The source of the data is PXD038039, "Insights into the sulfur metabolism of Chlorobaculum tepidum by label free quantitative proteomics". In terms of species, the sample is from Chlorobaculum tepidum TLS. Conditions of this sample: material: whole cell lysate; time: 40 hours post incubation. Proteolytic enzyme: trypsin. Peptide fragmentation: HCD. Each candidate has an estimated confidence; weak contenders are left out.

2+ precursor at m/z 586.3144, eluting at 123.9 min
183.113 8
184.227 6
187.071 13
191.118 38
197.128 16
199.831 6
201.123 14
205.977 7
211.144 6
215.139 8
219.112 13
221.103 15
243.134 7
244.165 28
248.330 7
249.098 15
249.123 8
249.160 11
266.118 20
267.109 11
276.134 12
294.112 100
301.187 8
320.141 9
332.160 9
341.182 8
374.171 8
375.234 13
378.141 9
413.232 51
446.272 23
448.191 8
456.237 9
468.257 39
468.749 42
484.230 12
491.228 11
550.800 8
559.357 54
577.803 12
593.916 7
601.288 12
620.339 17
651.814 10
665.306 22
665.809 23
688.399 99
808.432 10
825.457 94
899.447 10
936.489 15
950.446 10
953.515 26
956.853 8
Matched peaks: 183.113 internal SI-H2O | 191.118 a2 | 201.123 internal SI | 215.139 internal EL-CO | 219.112 b2 | 243.134 internal EL | 249.098 internal HE-H2O | 267.109 internal HE | 276.134 internal FQ | 375.234 y3 | 413.232 y7^2 | 446.272 y4 | 456.237 a4 | 468.257 y8-H2O^2 | 468.749 y8-NH3^2 | 484.230 b4 | 550.800 y9^2 | 559.357 y5 | 577.803 parent-NH3^2 | 688.399 y6 | 808.432 y7-NH3 | 825.457 y7 | 936.489 y8-NH3 | 953.515 y8
Top candidate: AFQHELASIR 99%
Modifications: none | Formula: C52H82N16O15 | Bonds covered: 7 of 9 | Protein: Ribosome-recycling factor (frr, Q8KC49) | Location: 20-29 | Organism: Chlorobaculum tepidum | Precursor neutral mass: 1170.614 Da | Termini: one end was not made by the enzyme | Residues whose order the peaks leave open: S8-R10